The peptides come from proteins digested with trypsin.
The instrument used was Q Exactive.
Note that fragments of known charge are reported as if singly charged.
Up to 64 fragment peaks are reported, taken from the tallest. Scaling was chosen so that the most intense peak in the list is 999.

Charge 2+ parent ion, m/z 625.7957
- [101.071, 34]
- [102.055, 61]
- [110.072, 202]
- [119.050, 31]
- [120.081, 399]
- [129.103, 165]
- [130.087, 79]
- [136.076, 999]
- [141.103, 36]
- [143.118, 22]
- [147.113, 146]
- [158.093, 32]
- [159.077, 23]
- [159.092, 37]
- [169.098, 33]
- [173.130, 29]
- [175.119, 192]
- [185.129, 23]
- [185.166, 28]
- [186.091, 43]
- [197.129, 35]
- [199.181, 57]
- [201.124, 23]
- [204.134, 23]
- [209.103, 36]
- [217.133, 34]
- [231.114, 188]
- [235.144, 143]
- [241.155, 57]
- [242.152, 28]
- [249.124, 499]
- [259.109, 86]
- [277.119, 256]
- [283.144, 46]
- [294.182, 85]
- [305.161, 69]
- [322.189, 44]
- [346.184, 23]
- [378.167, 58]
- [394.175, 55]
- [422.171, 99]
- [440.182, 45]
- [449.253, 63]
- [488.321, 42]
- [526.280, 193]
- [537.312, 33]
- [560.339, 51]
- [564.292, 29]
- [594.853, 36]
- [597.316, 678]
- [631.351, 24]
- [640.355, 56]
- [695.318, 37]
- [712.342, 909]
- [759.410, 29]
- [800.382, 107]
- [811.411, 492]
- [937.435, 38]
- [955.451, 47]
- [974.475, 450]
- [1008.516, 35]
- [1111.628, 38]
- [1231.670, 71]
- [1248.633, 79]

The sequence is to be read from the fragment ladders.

The precursor has m/z 625.7957 and charge 2+, which gives a neutral mass of 1249.577 Da.

Start at 19.018 (water plus a proton) and follow the y series from the C-terminus:
y1 175.119: +156.101 = R
y2 322.189: +147.070 = F
y4 526.280: +204.091 = tentatively F + G, order unknown
y5 597.316: +71.036 = A
y6 712.342: +115.026 = D
y7 811.411: +99.069 = V
y8 974.475: +163.064 = Y
Remaining mass between the last y ion and MH+: 276.11 = tentatively E + F, order unknown

b series (read from the N-terminus; start 1.007, a proton):
b2 277.119: +276.112 = tentatively E + F, order unknown
b3 440.182: +163.063 = Y

Putting the steps together: {276.112}YVDA{204.091}FR. This is not a full sequence.

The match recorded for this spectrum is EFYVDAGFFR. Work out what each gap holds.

EF accounts for the 276.112 gap (calc. 276.111).
GF accounts for the 204.091 gap (calc. 204.090).
Peptide mass: 1249.577 Da (calculated).

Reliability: 99%
Assignments: 175.119 y(1) | 322.189 y(2) | 526.280 y(4) | 597.316 y(5) | 712.342 y(6) | 811.411 y(7) | 974.475 y(8) | 277.119 b(2) | 440.182 b(3) | 158.093 y(1)-17 | 305.161 y(2)-17 | 695.318 y(6)-17 | 259.109 b(2)-18 | 422.171 b(3)-18 | 102.055 a(1) | 249.124 a(2) | 378.167 YVD internal | 120.081 F immonium | 136.076 Y immonium